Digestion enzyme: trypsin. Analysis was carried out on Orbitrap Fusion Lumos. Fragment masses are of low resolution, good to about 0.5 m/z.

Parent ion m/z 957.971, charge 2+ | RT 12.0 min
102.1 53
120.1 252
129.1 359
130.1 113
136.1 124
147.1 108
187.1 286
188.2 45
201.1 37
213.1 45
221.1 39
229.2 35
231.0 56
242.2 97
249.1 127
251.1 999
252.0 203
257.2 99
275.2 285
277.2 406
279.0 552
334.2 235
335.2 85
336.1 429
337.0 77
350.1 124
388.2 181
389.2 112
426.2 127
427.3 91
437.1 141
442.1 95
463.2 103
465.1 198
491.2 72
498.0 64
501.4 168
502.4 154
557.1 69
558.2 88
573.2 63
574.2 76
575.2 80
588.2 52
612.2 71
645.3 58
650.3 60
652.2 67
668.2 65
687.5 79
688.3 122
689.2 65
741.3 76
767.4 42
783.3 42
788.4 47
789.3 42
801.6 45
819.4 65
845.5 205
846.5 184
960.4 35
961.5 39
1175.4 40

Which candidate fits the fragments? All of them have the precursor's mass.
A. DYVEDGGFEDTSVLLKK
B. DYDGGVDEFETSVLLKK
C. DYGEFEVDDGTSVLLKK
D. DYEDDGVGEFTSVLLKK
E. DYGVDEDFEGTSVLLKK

C = DYGEFEVDDGTSVLLKK. Matched b and y ion counts: 8 for A, 8 for B, 16 for C, 8 for D and 11 for E.

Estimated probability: 0.99
Peak labels: 120.1 (imm(F)); 129.1 (y1-H2O+); 136.1 (imm(Y)); 147.1 (y1+); 251.1 (a2+); 257.2 (y2-H2O+); 275.2 (y2+); 279.0 (b2+); 336.1 (b3+); 388.2 (y3+); 437.1 (a4+); 465.1 (b4+); 501.4 (y4+); 612.2 (b5+); 687.5 (y6+); 741.3 (b6+); 788.4 (y7+); 845.5 (y8+); 960.4 (y9+)